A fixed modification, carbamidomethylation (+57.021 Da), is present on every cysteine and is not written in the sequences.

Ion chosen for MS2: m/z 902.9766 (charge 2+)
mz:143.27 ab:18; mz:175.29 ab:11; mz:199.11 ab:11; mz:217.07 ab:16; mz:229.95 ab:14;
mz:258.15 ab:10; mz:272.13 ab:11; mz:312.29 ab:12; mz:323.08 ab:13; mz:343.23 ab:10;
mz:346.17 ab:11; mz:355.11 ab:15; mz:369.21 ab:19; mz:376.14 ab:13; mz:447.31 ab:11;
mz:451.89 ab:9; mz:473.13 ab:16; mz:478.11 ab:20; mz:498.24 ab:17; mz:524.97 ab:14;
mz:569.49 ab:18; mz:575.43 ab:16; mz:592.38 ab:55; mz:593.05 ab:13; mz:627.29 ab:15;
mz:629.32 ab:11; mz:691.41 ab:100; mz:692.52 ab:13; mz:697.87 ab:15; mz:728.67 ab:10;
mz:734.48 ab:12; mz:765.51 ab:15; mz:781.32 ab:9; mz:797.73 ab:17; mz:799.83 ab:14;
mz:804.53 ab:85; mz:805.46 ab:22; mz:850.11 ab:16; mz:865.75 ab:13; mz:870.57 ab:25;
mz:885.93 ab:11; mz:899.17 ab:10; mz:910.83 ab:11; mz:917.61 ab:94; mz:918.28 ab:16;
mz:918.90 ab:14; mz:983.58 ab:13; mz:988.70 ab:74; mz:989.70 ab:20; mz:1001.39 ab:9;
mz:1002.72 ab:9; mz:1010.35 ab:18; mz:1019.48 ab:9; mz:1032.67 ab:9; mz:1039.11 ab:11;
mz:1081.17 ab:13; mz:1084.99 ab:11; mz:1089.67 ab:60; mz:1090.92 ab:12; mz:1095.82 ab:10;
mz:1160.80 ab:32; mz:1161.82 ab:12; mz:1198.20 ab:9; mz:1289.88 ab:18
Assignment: GLSEEEATALIVNGFVR (0.99)
Calculated mass: 1803.9367 Da
Error: +1.1 ppm
Explained intensity: 53%
Neutral mass: 1803.939 Da
Order taken from the database: G1-S3, N13-V16
Peak identities:
y(1)	175.29
b(3)	258.15
b(4)-H2O	369.21
b(5)-H2O	498.24
y(5)	592.38
b(6)-H2O	627.29
y(6)	691.41
y(6) iso1	692.52
y(7)	804.53
y(7) iso1	805.46
y(8)	917.61
b(10)-H2O	983.58
y(9)	988.70
y(9) iso1	989.70
b(10)	1001.39
y(10)	1089.67
y(11)	1160.80
y(11) iso1	1161.82
y(12)	1289.88

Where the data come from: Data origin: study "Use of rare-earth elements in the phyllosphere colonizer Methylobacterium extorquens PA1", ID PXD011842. Source species: Methylorubrum extorquens PA1. The sample: strain: PA1; material: bacterial cells. The digest was prepared with trypsin. The spectra come from Orbitrap Fusion, and fragmentation was by HCD. Low-resolution MS/MS; allow 0.5 m/z on fragment masses.